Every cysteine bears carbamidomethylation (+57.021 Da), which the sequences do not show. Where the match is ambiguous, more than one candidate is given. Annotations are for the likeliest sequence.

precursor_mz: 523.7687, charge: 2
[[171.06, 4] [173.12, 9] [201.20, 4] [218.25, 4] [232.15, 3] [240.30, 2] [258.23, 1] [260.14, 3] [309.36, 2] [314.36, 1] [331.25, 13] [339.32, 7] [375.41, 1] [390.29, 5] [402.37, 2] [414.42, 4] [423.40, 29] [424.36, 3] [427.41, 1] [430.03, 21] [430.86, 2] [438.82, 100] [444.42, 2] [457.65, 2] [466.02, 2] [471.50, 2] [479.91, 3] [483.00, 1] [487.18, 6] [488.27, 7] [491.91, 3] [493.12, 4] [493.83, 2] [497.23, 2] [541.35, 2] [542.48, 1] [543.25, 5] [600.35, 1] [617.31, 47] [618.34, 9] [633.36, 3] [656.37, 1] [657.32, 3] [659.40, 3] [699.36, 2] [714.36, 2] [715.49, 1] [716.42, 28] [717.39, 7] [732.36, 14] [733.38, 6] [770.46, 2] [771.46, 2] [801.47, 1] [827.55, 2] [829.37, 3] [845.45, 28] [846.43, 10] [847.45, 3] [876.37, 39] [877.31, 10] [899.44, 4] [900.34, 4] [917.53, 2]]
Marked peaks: y2+ +AK (218.25), y4+ +GD (390.29), y6+ +IN (617.31), y6++ (309.36), y7+ +V (716.42), y8+ +C (876.37), y8++ (438.82), y9++ +V (488.27), b2+ +AV (171.06), b3+ +C (331.25), b4+ +V (430.03), b5+ +I (543.25), b6+ +N (657.32), b8+ +GD (829.37), y2-NH3+ (201.20), y5-NH3+ (487.18), y7-NH3+ (699.36), b4+ M+1 (430.86), y6+ M+1 (618.34), y7+ M+1 (717.39), y8+ M+1 (877.31)
Call: AVCVINGDAK
P(correct): 0.99
Calculated monoisotopic mass: 1045.5226 Da | Intensity explained: 63% | Backbone bonds with an ion: 7 of 9 | Protein: Superoxide dismutase [Cu-Zn] (Sod1, P61851) | Organism: Drosophila melanogaster | Measured neutral mass: 1045.523 Da

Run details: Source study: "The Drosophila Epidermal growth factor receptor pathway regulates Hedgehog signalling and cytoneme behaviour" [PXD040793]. Source organism: Drosophila melanogaster. Sample details: material: whole larvae; genotype: act-Gal4, Gal80ts > UAS-Ihog-RFP; treatment: RFP-Trap pull-down of Ihog-RFP; time: 18 h transgene expression; extract: RFP-Trap immunoprecipitate. The proteins underwent trypsin digestion. Instrument: LTQ Orbitrap Velos (fragmentation by CID). Expect fragment mass errors of up to 0.5 m/z.